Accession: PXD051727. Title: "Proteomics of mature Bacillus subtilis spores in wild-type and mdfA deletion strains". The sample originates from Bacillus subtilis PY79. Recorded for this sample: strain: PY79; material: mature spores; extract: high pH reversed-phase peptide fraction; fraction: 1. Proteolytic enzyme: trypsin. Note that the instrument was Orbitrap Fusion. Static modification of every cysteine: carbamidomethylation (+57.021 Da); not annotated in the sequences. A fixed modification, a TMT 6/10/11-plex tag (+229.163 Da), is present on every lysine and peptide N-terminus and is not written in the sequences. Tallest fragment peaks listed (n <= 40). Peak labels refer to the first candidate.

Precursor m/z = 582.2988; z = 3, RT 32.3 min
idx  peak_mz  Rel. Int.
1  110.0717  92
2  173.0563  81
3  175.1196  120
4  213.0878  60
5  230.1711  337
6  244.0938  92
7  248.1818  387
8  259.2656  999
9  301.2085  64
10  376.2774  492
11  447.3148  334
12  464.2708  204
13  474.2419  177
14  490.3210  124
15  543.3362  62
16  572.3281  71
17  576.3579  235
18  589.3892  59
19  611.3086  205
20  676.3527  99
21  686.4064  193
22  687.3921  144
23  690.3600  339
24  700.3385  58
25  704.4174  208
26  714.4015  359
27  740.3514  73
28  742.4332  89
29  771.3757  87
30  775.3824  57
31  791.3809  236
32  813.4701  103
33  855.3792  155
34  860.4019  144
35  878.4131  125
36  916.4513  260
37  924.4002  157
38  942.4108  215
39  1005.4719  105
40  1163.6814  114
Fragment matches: y1 +K 376.2774, y2 +A 447.3148, y3 +E 576.3579, y4 +Q 704.4174, b1 +A 301.2085, b2 +Y 464.2708, b3 +M(+15.99) 611.3086, b4 +E 740.3514, b5 +D 855.3792, b6 +S 942.4108, y4-H2O 686.4064, y4-NH3 687.3921, b4-CH4SO 676.3527, b5-CH4SO 791.3809, b6-CH4SO 878.4131, b6-H2O 924.4002, intact tag 230.1711
Hits:
1. AYM(+15.99)EDSVQEAK | 99%
Mods: oxidation on M3
Elemental formula: C69[13C]8H123N15[15N]2O26S
Calculated monoisotopic mass: 1743.8755 Da
Error: -0.5 ppm
Share of listed intensity explained: 46%
Protein: DNA polymerase I (polA, O34996)
Taxon: Bacillus subtilis